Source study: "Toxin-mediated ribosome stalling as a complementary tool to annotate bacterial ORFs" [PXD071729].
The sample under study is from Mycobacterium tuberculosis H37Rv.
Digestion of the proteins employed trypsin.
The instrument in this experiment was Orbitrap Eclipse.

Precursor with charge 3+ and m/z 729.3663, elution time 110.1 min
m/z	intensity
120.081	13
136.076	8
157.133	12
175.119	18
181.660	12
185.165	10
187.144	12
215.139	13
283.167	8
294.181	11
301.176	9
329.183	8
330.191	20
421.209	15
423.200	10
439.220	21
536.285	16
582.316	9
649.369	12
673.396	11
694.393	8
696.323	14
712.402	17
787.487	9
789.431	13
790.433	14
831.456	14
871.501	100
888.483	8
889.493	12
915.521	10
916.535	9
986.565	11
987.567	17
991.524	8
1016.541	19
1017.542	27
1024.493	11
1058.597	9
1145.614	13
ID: GHEVLIQAGAGEGSAITDADFK
Probability: 0.90
Modified residues: none; Formula: C94H148N26O34; Calculated monoisotopic mass: 2185.0651 Da; Share of listed intensity explained: 14%; Bond coverage: 6 of 21; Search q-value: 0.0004; Source protein: Alanine dehydrogenase (ald, P9WQB1); Residues: 30-51; Order not shown by the fragments: G1-V4, Q7-E12, G13-I16, T17-D20, F21-K22
Identified fragments: 120.081 imm F, 294.181 y2, 423.200 b4, 536.285 b5, 649.369 b6, 696.323 y6, 1024.493 y10